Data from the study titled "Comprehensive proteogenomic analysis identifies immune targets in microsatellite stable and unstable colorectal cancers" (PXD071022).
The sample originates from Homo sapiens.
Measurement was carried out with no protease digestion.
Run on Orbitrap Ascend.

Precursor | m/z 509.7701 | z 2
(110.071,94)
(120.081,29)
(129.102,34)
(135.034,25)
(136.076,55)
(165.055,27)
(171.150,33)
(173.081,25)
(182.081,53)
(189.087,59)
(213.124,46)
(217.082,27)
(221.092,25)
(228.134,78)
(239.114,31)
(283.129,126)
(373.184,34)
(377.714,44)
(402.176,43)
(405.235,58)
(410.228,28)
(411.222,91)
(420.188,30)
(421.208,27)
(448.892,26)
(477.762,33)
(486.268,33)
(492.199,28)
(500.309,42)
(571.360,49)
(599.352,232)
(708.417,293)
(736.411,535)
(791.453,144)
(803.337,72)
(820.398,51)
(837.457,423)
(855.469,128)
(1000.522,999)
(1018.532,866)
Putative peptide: SERLIHTY
How sure: high, 99%
Calculated monoisotopic mass: 1017.5243 Da
Error: +1.3 ppm
Intensity explained: 59%
Bonds covered: 6 of 7
Protein: PC-esterase domain-containing protein 1A (PCED1A, Q9H1Q7)
Measured neutral mass: 1017.526 Da
Residues the ladder does not order: S1-E2
Interpreted peaks: 182.08 is y1 +Y | 283.13 is y2 +T | 420.19 is y3 +H | 217.08 is b2 +SE | 373.18 is b3 +R | 486.27 is b4 +L | 599.35 is b5 +I | 736.41 is b6 +H | 837.46 is b7 +T | 402.18 is y3-H2O | 410.23 is b7-H2O++ | 189.09 is a2 | 571.36 is a5 | 708.42 is a6 | 1018.53 is precursor | 110.07 is Imm-H | 136.08 is Imm-Y